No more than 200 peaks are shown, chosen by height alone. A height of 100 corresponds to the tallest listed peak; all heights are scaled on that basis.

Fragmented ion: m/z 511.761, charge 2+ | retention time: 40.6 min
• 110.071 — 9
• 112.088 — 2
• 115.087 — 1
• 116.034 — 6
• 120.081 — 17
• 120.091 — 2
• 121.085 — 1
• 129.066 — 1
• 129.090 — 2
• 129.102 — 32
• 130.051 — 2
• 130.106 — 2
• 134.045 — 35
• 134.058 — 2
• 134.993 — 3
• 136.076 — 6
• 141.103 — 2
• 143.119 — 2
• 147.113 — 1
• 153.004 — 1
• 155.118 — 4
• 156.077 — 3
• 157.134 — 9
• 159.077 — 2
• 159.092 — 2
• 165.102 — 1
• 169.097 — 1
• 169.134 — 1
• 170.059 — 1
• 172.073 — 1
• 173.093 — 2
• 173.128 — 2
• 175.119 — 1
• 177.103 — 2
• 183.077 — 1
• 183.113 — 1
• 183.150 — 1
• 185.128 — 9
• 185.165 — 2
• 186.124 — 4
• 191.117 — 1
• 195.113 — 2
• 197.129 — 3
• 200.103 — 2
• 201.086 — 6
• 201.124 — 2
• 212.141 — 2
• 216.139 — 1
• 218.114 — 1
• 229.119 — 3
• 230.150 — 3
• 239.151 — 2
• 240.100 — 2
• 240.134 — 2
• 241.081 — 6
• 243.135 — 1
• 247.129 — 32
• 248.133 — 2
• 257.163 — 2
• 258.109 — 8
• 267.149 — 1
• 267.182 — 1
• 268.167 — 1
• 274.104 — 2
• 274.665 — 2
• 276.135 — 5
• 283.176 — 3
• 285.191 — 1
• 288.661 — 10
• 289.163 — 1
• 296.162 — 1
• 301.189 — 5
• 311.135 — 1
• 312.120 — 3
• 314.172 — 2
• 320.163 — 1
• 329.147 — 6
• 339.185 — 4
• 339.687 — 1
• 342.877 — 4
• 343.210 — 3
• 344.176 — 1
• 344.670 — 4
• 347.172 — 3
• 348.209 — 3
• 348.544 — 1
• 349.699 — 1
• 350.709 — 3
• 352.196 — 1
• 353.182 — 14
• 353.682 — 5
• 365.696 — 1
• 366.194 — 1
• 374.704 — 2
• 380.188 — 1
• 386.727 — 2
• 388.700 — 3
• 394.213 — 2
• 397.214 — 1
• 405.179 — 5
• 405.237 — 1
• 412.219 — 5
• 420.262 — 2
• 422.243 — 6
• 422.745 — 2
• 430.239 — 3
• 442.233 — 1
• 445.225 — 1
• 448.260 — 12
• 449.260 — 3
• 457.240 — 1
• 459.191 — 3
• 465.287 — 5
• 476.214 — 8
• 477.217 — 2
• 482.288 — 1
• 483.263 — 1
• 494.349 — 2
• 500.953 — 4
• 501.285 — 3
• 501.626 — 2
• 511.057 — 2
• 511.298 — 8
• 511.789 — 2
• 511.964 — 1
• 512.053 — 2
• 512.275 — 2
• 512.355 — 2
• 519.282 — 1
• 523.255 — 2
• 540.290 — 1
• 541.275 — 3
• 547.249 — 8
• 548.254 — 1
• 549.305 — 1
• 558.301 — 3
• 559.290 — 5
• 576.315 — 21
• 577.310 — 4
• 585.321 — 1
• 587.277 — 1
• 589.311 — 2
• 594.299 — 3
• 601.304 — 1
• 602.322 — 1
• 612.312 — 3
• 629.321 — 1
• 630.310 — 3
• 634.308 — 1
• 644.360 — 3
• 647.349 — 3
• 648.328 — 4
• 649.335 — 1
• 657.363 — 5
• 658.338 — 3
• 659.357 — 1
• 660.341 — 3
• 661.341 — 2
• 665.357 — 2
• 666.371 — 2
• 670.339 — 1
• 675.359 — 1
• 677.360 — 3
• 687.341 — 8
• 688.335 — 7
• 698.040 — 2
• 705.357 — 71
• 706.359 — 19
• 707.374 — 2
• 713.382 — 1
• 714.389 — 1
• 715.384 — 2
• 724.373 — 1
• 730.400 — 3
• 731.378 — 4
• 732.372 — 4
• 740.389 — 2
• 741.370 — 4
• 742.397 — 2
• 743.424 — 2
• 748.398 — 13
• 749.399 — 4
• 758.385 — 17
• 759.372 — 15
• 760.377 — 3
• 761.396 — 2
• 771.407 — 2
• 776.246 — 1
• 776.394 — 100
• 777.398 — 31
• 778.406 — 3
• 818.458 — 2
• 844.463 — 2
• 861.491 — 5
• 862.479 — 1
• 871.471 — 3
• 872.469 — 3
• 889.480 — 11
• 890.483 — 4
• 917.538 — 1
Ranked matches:
  KTAFQEALD [confident, 99%]
Modified residues: none
Calculated monoisotopic mass: 1021.5080 Da
Explained intensity: 63%
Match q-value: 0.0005
Organism: Homo sapiens
Fragment matches:
y1	134.045
y2	247.129
b2	230.150
b3	301.189
b4	448.260
b5	576.315
b5 2+	288.661
b6	705.357
b6 2+	353.182
b7	776.394
b7 2+	388.700
b8	889.480
y1-H2O	116.034
y2-H2O	229.119
b2-H2O	212.141
b3-H2O	283.176
b5-H2O	558.301
b5-NH3	559.290
b6-H2O	687.341
b6-NH3	688.335
b6-H2O 2+	344.176
b6-NH3 2+	344.670
b7-H2O	758.385
b7-NH3	759.372
b7-NH3 2+	380.188
b8-H2O	871.471
a4	420.262
a6	677.360
a7	748.398
int AL-CO	157.134
int TA	173.093
int EA-H2O	183.077
int AL	185.128
int EA	201.086
int QE-H2O	240.100
int QE	258.109
int FQ	276.135
int EAL-H2O	296.162
int QEA-H2O	311.135
int EAL	314.172
int TAF	320.163
int QEA	329.147
int AFQ	347.172
int FQE	405.179
int QEAL	442.233
int AFQE	476.214
imm F	120.081
imm F M+1	121.085
y2 M+1	248.133
b5 2+ M+1	289.163
b6 2+ M+1	353.682
b4 M+1	449.260
int AFQE M+1	477.217
b6 M+1	706.359
a7 M+1	749.399
b7-NH3 M+1	760.377
b7 M+1	777.398
b7 M+2	778.406
b8-H2O M+1	872.469
b8 M+1	890.483

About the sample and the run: Species listed for the study: Escherichia coli and Homo sapiens. No protease was added before measurement. Instrument = Orbitrap Exploris 480; fragmentation = HCD.